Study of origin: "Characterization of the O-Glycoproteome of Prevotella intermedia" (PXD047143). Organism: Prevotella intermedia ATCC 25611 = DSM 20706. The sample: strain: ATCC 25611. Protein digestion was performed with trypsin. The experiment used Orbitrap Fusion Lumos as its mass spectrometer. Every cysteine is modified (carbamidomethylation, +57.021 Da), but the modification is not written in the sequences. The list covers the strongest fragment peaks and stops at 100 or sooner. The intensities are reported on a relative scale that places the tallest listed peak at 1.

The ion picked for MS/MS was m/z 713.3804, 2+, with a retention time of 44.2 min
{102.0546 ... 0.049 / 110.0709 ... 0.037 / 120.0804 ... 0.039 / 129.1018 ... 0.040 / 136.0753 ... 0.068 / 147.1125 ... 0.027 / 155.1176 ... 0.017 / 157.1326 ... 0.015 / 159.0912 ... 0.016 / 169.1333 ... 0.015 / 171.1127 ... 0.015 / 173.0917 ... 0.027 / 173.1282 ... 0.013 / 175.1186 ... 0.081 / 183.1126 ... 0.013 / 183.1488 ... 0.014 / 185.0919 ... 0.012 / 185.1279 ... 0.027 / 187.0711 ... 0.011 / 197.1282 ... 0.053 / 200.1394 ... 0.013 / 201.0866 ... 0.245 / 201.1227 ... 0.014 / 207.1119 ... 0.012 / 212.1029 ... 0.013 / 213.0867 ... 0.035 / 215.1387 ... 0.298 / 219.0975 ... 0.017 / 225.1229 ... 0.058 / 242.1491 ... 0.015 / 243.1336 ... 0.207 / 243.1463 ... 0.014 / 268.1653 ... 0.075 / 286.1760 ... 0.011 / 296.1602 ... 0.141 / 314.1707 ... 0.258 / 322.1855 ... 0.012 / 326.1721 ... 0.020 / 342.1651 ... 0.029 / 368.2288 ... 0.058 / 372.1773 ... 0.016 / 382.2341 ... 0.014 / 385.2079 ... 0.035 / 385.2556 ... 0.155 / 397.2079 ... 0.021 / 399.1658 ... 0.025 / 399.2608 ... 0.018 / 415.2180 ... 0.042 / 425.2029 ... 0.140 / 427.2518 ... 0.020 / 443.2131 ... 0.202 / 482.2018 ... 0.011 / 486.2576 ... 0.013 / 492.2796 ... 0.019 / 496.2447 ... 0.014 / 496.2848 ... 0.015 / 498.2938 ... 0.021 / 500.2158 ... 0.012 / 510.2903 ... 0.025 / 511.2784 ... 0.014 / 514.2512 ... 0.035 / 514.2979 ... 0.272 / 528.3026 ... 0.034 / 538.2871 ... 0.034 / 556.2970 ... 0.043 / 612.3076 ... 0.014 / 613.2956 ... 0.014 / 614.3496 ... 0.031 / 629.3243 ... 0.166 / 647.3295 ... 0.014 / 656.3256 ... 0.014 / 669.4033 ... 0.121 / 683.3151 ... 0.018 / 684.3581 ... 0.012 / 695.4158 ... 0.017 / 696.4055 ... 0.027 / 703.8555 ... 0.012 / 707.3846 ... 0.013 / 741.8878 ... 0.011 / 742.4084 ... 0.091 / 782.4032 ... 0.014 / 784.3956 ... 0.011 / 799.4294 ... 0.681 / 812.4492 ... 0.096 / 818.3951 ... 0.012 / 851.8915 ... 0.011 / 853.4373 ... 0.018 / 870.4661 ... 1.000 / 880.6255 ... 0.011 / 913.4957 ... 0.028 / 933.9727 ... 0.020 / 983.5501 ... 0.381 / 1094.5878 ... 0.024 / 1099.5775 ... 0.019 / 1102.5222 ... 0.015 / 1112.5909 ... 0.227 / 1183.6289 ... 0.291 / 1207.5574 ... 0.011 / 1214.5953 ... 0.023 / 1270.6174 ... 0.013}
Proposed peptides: {"ELAELAGIDEPIR": "99%"}
Calculated monoisotopic mass: 1424.7511 Da | Intensity explained: 79% | Bonds covered: 10 of 12 | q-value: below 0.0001 | Protein match: Integrase (PI172_1939, A0AAD1F840) | Species: Prevotella intermedia
Fragment matches:
a1: 102.0546
internal LA-CO: 157.1326
internal GI: 171.1127
internal AE-CO: 173.0917
y1: 175.1186
internal LA: 185.1279
internal AE: 201.0866
a2: 215.1387
b2-H2O: 225.1229
internal LAG: 242.1491
b2: 243.1336
a3: 286.1760
b3-H2O: 296.1602
b3: 314.1707
y3-NH3: 368.2288
internal AELA: 385.2079
y3: 385.2556
a4: 415.2180
b4-H2O: 425.2029
internal LAEL: 427.2518
b4: 443.2131
y9 2+: 492.2796
y4-H2O: 496.2848
y4: 514.2979
a5: 528.3026
b5-H2O: 538.2871
b5: 556.2970
y5: 629.3243
b7: 684.3581
y6: 742.4084
y7-NH3: 782.4032
y7: 799.4294
y8-NH3: 853.4373
y8: 870.4661
y9: 983.5501
y10-H2O: 1094.5878
y10: 1112.5909
y11: 1183.6289